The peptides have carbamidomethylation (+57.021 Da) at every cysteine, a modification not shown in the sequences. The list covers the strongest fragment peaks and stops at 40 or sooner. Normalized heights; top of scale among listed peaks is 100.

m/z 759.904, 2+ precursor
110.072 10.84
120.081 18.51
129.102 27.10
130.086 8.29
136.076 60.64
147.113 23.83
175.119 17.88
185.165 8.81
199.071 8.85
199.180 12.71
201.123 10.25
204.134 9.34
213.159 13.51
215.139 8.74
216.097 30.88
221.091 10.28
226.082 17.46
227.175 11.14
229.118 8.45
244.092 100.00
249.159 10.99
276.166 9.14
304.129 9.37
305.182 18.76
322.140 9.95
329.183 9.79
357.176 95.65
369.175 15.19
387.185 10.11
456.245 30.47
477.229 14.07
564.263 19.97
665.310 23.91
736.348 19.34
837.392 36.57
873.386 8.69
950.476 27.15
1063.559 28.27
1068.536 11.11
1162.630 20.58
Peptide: NEIVILTATSGDTGK, high
Cleavages seen: 12 of 14
Stretches of unproven order: N1-E2, G11-D12
Peak assignments: y1-18 = 129.10; y1-17 = 130.09; y1 = 147.11; internal IV-28 = 185.17; internal IL-28 = 199.18; y2 = 204.13; internal IV = 213.16; internal LT = 215.14; a2 = 216.10; b2-18 = 226.08; internal IL = 227.18; b2 = 244.09; y3 = 305.18; a3 = 329.18; b3 = 357.18; b4 = 456.25; y5 = 477.23; y6 = 564.26; y7 = 665.31; y8 = 736.35; y9 = 837.39; y10 = 950.48; y11 = 1063.56; y12 = 1162.63

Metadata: Sample details: organism: human gut metagenome; material: feces. Proteolysis was carried out with trypsin. These spectra were measured on Q Exactive HF.